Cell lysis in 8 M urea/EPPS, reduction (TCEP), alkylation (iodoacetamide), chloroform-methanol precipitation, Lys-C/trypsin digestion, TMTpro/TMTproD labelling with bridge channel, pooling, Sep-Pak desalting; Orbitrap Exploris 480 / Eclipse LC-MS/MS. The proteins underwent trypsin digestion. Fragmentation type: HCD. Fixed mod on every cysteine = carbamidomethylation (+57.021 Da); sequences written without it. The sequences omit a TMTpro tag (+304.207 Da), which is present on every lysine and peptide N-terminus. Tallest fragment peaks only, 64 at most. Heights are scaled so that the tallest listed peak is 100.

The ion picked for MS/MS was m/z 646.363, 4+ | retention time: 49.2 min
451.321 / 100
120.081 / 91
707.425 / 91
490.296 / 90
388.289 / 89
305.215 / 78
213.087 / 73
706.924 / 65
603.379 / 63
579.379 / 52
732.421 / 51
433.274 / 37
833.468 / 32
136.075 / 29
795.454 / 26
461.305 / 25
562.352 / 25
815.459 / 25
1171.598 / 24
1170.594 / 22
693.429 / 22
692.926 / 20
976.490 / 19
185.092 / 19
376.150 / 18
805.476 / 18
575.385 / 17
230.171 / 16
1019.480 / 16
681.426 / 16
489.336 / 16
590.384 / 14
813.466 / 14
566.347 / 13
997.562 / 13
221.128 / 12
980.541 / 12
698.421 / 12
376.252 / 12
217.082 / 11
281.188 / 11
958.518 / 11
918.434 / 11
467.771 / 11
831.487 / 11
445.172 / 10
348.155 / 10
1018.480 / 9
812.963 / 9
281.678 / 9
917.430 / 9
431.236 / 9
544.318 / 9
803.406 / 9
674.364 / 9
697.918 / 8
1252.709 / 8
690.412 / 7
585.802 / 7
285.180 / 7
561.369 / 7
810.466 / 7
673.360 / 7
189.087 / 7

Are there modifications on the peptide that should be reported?
No, there is none to report.

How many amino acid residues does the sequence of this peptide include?
It has 14 residues.

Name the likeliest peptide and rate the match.
QGLETFKPDYSEQK - 0.99

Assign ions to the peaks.
y1 451.321 | y2 579.379 | y4 795.454 | y5 958.518 | y7 1170.594 | y7²⁺ 585.802 | b1 433.274 | b2 490.296 | b3 603.379 | b4 732.421 | b5 833.468 | b6 980.541 | b7²⁺ 706.924 | b9²⁺ 812.963 | y2-H2O 561.369 | y2-NH3 562.352 | y2-NH3²⁺ 281.678 | y3-H2O 690.412 | b5-H2O 815.459 | b7-H2O²⁺ 697.918 | a3 575.385 | a5 805.476 | internal PD-CO 185.092 | internal SE-CO 189.087 | internal PD 213.087 | internal SE 217.082 | internal PDY 376.150 | internal TFK 681.426 | internal ETFK 810.466 | F immonium 120.081 | Y immonium 136.075 | whole tag 305.215 | b7-H2O²⁺ isotope 698.421 | b7²⁺ isotope 707.425 | b9²⁺ isotope 813.466 | y7 isotope 1171.598